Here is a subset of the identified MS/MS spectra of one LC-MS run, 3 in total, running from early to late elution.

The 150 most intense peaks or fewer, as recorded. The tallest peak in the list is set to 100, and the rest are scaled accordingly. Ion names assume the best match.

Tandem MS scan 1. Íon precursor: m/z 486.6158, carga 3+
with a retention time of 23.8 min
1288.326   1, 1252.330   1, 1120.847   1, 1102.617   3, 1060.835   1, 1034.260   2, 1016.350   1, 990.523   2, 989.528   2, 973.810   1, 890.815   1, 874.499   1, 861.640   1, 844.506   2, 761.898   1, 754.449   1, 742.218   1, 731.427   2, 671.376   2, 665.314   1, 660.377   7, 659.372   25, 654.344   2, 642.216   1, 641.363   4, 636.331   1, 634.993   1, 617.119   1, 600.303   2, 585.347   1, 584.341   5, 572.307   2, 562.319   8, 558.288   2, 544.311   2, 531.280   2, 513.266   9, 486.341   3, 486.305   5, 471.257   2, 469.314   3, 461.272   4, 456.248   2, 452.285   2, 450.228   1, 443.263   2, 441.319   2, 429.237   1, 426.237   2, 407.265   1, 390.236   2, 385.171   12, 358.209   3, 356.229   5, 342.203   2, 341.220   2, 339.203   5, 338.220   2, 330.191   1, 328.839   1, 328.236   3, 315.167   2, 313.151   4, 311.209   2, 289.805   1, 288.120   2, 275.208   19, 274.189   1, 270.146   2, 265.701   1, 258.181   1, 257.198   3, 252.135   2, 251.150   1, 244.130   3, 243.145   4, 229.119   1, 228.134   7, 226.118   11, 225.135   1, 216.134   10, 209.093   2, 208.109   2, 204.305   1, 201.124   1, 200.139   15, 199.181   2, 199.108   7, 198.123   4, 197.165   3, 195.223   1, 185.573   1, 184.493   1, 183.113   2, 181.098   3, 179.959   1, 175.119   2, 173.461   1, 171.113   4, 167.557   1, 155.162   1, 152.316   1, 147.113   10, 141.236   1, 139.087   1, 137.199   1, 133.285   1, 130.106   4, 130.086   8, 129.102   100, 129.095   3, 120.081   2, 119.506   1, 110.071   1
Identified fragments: 147.11 -> y1, 275.21 -> y2, 390.24 -> y3, 461.27 -> y4, 562.32 -> y5, 659.37 -> y6, 330.19 -> y6++, 874.50 -> y8, 989.53 -> y9, 1102.62 -> y10, 243.15 -> b2, 356.23 -> b3, 469.31 -> b4, 584.34 -> b5, 671.38 -> b6, 129.10 -> y1-H2O, 130.09 -> y1-NH3, 257.20 -> y2-H2O, 258.18 -> y2-NH3, 443.26 -> y4-H2O, 544.31 -> y5-H2O, 641.36 -> y6-H2O, 429.24 -> y8-NH3++, 225.14 -> b2-H2O, 226.12 -> b2-NH3, 338.22 -> b3-H2O, 339.20 -> b3-NH3, 452.29 -> b4-NH3, 654.34 -> b6-NH3, 328.24 -> a3, 441.32 -> a4, 252.14 -> int PTA-H2O, 270.15 -> int PTA, 288.12 -> int TAN[+0.9840], 315.17 -> int AN[+0.9840]K, 341.22 -> int NIL, 342.20 -> int ILD, 385.17 -> int PTAN[+0.9840], 456.25 -> int NILD, 513.27 -> int PTAN[+0.9840]K, 130.11 -> y1-H2O 13C, 585.35 -> b5 13C, 660.38 -> y6 13C
Peptide: KNILDSKPTAN[+0.9840]KK
Assignment confidence: confident, 99%
Competing matches: none
Precursor error: +0.4 ppm

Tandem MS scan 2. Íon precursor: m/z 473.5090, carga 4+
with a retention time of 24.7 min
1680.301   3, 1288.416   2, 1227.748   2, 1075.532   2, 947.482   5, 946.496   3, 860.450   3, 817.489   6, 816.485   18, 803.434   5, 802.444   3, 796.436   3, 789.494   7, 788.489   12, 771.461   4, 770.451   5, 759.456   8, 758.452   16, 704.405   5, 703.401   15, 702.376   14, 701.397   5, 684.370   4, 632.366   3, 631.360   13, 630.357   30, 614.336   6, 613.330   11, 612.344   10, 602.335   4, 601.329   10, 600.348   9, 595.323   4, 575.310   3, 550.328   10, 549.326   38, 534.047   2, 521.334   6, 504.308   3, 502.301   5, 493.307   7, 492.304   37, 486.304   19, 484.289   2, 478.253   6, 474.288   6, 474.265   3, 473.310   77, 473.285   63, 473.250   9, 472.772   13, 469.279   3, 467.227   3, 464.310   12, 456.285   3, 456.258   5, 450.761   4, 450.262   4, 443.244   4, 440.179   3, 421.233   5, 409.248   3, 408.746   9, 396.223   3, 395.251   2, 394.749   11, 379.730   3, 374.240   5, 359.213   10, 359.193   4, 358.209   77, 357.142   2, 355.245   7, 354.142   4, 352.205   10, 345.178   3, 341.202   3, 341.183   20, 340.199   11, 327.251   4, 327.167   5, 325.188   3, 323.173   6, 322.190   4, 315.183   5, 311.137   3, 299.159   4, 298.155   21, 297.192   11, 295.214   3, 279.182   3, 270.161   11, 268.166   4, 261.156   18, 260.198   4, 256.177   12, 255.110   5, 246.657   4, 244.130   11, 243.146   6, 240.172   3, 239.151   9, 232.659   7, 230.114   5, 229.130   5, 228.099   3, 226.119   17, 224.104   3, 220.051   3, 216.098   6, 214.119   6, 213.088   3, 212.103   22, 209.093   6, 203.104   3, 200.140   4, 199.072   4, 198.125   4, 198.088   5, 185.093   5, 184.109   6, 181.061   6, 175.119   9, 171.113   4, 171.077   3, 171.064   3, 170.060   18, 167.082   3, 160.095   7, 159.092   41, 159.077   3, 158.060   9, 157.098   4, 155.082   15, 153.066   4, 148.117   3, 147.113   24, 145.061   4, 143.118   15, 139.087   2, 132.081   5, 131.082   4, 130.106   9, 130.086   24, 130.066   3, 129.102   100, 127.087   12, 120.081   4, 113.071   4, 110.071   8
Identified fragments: 147.11 -> y1, 261.16 -> y2, 131.08 -> y2++, 358.21 -> y3, 486.30 -> y4, 601.33 -> y5, 702.38 -> y6, 803.43 -> y7, 860.45 -> y8, 947.48 -> y9, 1075.53 -> y10, 256.18 -> b2, 355.25 -> b3, 492.30 -> b4, 246.66 -> b4++, 549.33 -> b5, 703.40 -> b7, 352.21 -> b7++, 816.49 -> b8, 408.75 -> b8++, 595.32 -> b12++, 129.10 -> y1-H2O, 130.09 -> y1-NH3, 243.15 -> y2-H2O, 244.13 -> y2-NH3, 340.20 -> y3-H2O, 341.18 -> y3-NH3, 469.28 -> y4-NH3, 684.37 -> y6-H2O, 239.15 -> b2-NH3, 120.08 -> b2-NH3++, 315.18 -> b6-NH3++, 327.25 -> a3, 464.31 -> a4, 521.33 -> a5, 788.49 -> a8, 212.10 -> int GPG, 268.17 -> int PGI, 325.19 -> int GPGI, 327.17 -> int TN[+0.9840]K-H2O, 345.18 -> int TN[+0.9840]K, 396.22 -> int PGIQ, 110.07 -> immonium H, 130.11 -> y1-H2O 13C, 148.12 -> y1 13C, 341.20 -> y3-H2O 13C, 359.21 -> y3 13C, 409.25 -> b8++ 13C, 493.31 -> b4 13C, 550.33 -> b5 13C, 602.34 -> y5 13C, 704.41 -> b7 13C, 789.49 -> a8 13C, 817.49 -> b8 13C
Peptide: VRVHGPGIQSGTTN[+0.9840]KPNK
Assignment confidence: confident, 98%
Competing matches: none
Precursor error: -0.1 ppm

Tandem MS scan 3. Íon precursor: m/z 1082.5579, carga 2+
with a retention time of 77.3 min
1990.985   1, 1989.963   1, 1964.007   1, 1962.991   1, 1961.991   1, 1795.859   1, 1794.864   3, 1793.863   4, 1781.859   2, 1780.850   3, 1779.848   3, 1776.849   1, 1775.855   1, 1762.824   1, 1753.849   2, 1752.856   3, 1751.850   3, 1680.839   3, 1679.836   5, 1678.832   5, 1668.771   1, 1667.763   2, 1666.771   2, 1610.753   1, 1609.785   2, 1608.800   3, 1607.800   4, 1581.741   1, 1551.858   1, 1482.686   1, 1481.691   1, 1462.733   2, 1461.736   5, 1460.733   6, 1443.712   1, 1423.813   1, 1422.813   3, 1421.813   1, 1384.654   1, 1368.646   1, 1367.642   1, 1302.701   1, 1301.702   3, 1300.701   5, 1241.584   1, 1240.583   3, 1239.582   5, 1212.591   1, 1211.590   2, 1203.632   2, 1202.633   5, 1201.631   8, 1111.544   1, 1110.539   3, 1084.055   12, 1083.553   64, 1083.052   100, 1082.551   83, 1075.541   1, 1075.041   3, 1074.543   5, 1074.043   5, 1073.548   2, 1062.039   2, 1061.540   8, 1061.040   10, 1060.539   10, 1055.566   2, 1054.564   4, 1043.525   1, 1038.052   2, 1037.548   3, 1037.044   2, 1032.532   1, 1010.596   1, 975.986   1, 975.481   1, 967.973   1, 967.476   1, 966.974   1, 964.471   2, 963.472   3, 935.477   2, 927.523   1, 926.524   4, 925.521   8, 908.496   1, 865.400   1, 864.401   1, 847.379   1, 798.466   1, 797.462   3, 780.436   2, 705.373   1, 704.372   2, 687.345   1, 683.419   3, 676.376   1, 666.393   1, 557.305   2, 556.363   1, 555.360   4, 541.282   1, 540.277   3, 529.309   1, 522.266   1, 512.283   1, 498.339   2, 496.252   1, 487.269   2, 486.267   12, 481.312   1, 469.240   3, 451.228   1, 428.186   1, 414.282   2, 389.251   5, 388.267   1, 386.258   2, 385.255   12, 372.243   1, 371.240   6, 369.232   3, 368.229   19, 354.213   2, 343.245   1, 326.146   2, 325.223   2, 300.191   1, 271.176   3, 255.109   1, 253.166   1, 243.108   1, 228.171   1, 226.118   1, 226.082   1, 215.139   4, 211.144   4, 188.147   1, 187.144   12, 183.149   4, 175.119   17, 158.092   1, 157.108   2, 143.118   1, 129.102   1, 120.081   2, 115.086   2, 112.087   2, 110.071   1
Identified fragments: 175.12 -> y1, 385.26 -> y3, 498.34 -> y4, 555.36 -> y5, 683.42 -> y6, 797.46 -> y7, 925.52 -> y8, 1054.56 -> y9, 1201.63 -> y10, 1300.70 -> y11, 1460.73 -> y12, 1607.80 -> y13, 1678.83 -> y14, 1793.86 -> y15, 975.48 -> y16++, 215.14 -> b2, 371.24 -> b3, 486.27 -> b4, 557.31 -> b5, 704.37 -> b6, 864.40 -> b7, 963.47 -> b8, 1110.54 -> b9, 1239.58 -> b10, 1367.64 -> b11, 1481.69 -> b12, 1666.77 -> b14, 1779.85 -> b15, 157.11 -> y1-H2O, 158.09 -> y1-NH3, 271.18 -> y2-NH3, 368.23 -> y3-NH3, 481.31 -> y4-NH3, 666.39 -> y6-NH3, 780.44 -> y7-NH3, 908.50 -> y8-NH3, 1443.71 -> y12-NH3, 1775.86 -> y15-H2O, 966.97 -> y16-NH3++, 354.21 -> b3-NH3, 469.24 -> b4-NH3, 540.28 -> b5-NH3, 687.35 -> b6-NH3, 847.38 -> b7-NH3, 1762.82 -> b15-NH3, 187.14 -> a2, 343.25 -> a3, 529.31 -> a5, 676.38 -> a6, 935.48 -> a8, 1211.59 -> a10, 1751.85 -> a15, 1073.55 -> p-H2O++, 1074.04 -> p-NH3++, 1082.55 -> p++, 183.15 -> int LP-CO, 211.14 -> int LP, 243.11 -> int QN, 428.19 -> int QNQG, 112.09 -> immonium R-NH3, 120.08 -> immonium F, 188.15 -> a2 13C, 369.23 -> y3-NH3 13C, 372.24 -> b3 13C, 386.26 -> y3 13C, 487.27 -> b4 13C, 541.28 -> b5-NH3 13C, 556.36 -> y5 13C, 705.37 -> b6 13C, 798.47 -> y7 13C, 865.40 -> b7 13C, 926.52 -> y8 13C, 927.52 -> y8 13C2, 964.47 -> b8 13C, 967.48 -> y16-NH3++ 13C, 967.97 -> y16-NH3++ 13C2, 975.99 -> y16++ 13C, 1055.57 -> y9 13C, 1074.54 -> p-NH3++ 13C, 1075.04 -> p-NH3++ 13C2, 1075.54 -> p-NH3++ 13C3, 1083.05 -> p++ 13C, 1083.55 -> p++ 13C2, 1084.06 -> p++ 13C3, 1111.54 -> b9 13C, 1202.63 -> y10 13C, 1203.63 -> y10 13C2, 1212.59 -> a10 13C, 1240.58 -> b10 13C, 1241.58 -> b10 13C2, 1301.70 -> y11 13C, 1302.70 -> y11 13C2, 1368.65 -> b11 13C, 1461.74 -> y12 13C, 1462.73 -> y12 13C2, 1482.69 -> b12 13C, 1608.80 -> y13 13C, 1667.76 -> b14 13C, 1668.77 -> b14 13C2, 1679.84 -> y14 13C, 1680.84 -> y14 13C2, 1752.86 -> a15 13C, 1753.85 -> a15 13C2, 1776.85 -> y15-H2O 13C, 1780.85 -> b15 13C, 1781.86 -> b15 13C2, 1794.86 -> y15 13C, 1795.86 -> y15 13C2
Peptide: TIRDAFC[+57.0215]VFEQNQGLPLR
Assignment confidence: confident, 99%
Competing matches: none
Precursor error: +5.4 ppm

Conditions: Material from Homo sapiens was analysed. The protease here was trypsin. Frag. method: HCD.